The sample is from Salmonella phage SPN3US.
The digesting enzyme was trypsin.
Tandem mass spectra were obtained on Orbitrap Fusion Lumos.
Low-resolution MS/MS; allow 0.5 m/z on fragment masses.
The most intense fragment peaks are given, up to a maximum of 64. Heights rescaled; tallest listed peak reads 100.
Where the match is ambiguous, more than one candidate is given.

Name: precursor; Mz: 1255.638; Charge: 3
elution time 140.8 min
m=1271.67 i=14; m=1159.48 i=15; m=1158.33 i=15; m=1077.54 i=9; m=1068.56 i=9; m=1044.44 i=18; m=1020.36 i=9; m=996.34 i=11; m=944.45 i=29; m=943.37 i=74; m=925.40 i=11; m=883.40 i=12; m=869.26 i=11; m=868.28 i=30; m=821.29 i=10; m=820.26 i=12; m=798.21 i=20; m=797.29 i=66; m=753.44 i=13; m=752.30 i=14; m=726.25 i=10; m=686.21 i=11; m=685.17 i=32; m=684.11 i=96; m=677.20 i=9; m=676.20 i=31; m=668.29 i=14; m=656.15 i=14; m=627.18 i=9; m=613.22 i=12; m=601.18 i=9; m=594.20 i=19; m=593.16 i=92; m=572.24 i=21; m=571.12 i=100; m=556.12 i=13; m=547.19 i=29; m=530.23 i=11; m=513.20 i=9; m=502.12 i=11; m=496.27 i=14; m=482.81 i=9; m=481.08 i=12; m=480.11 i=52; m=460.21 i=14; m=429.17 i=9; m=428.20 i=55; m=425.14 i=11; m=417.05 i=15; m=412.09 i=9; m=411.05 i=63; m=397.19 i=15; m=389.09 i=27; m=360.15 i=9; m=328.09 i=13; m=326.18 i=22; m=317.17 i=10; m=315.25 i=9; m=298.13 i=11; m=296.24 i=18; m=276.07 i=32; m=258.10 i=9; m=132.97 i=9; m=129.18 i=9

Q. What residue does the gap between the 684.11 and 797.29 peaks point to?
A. Measured gap 113.18 versus residue mass 113.08: a match to leucine or isoleucine (L/I).

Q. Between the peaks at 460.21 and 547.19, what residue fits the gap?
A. Difference 86.98, in line with serine (S) (residue mass 87.03).

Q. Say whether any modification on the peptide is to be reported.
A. Yes; cyclisation to pyroglutamate on the N-terminus, carbamidomethylation on C5 and carbamidomethylation on C10.

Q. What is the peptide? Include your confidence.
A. (pyro)-QALDC(cam)LLAGC(cam)QAITLPLDVAQQMLNTPAVESAIEK [0.99]

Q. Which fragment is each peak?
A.
276.07	y2
389.09	y3
411.05	b4
412.09	b4 M+1
460.21	y4
547.19	y5
571.12	b5
572.24	b5 M+1
656.15	a6
676.20	y6
677.20	y6 M+1
684.11	b6
685.17	b6 M+1
797.29	b7
798.21	b7 M+1
868.28	b8
869.26	b8 M+1
925.40	b9 or y9-H2O
943.37	y9
944.45	y9 M+1
1044.44	y10
1068.56	y20-H2O++
1077.54	y20++
1158.33	y11
1271.67	y12

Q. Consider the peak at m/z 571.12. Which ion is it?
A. The m/z 571.12 peak is b5, meaning the first 5 residues (QALDC), charge 1+.